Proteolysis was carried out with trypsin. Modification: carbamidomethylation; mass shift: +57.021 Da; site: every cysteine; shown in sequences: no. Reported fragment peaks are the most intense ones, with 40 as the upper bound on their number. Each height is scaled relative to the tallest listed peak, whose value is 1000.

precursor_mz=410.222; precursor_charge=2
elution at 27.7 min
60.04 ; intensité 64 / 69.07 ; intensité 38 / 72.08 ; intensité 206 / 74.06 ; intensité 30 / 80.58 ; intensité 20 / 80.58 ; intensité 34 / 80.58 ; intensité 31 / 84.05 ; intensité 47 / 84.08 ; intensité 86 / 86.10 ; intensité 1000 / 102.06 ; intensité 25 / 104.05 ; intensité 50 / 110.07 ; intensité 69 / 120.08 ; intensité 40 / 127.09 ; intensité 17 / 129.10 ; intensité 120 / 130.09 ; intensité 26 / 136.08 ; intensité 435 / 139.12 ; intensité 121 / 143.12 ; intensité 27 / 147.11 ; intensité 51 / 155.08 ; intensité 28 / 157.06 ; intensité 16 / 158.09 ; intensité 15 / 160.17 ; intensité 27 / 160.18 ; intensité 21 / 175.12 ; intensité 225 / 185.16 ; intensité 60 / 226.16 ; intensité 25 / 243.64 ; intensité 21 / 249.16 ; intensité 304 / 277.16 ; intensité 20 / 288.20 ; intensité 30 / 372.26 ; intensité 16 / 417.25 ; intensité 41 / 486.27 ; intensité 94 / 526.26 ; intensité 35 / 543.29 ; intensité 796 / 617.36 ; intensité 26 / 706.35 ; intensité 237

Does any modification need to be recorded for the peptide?
Modifications to report: none.

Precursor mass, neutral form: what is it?
(m/z − 1.00728) × 2 = 818.429 Da.

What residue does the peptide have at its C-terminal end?
Arginine, i.e. R.

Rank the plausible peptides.
- IYGPVDR - 0.95

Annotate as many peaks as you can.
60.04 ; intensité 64 [unknown] / 69.07 ; intensité 38 [unknown] / 72.08 ; intensité 206 [immonium V] / 74.06 ; intensité 30 [unknown] / 80.58 ; intensité 20 [unknown] / 80.58 ; intensité 34 [unknown] / 80.58 ; intensité 31 [unknown] / 84.05 ; intensité 47 [unknown] / 84.08 ; intensité 86 [unknown] / 86.10 ; intensité 1000 [immonium L/I] / 102.06 ; intensité 25 [unknown] / 104.05 ; intensité 50 [unknown] / 110.07 ; intensité 69 [unknown] / 120.08 ; intensité 40 [unknown] / 127.09 ; intensité 17 [internal GP-CO] / 129.10 ; intensité 120 [unknown] / 130.09 ; intensité 26 [unknown] / 136.08 ; intensité 435 [immonium Y] / 139.12 ; intensité 121 [unknown] / 143.12 ; intensité 27 [unknown] / 147.11 ; intensité 51 [unknown] / 155.08 ; intensité 28 [internal GP] / 157.06 ; intensité 16 [unknown] / 158.09 ; intensité 15 [y1-NH3] / 160.17 ; intensité 27 [unknown] / 160.18 ; intensité 21 [unknown] / 175.12 ; intensité 225 [y1] / 185.16 ; intensité 60 [unknown] / 226.16 ; intensité 25 [unknown] / 243.64 ; intensité 21 [y4^2] / 249.16 ; intensité 304 [a2] / 277.16 ; intensité 20 [b2] / 288.20 ; intensité 30 [unknown] / 372.26 ; intensité 16 [unknown] / 417.25 ; intensité 41 [unknown] / 486.27 ; intensité 94 [y4] / 526.26 ; intensité 35 [y5-NH3] / 543.29 ; intensité 796 [y5] / 617.36 ; intensité 26 [unknown] / 706.35 ; intensité 237 [y6]

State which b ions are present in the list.
b2.

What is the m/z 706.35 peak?
m/z 706.35 is identified as y6, representing the last 6 residues (YGPVDR), charge 1+.

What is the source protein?
Pyruvate carboxylase (A0A3Q0KND4), residues 1035 to 1041 (other genes whose proteins hold it: 1).

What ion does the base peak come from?
m/z 86.10, ion immonium L/I, the immonium ion of leucine or isoleucine.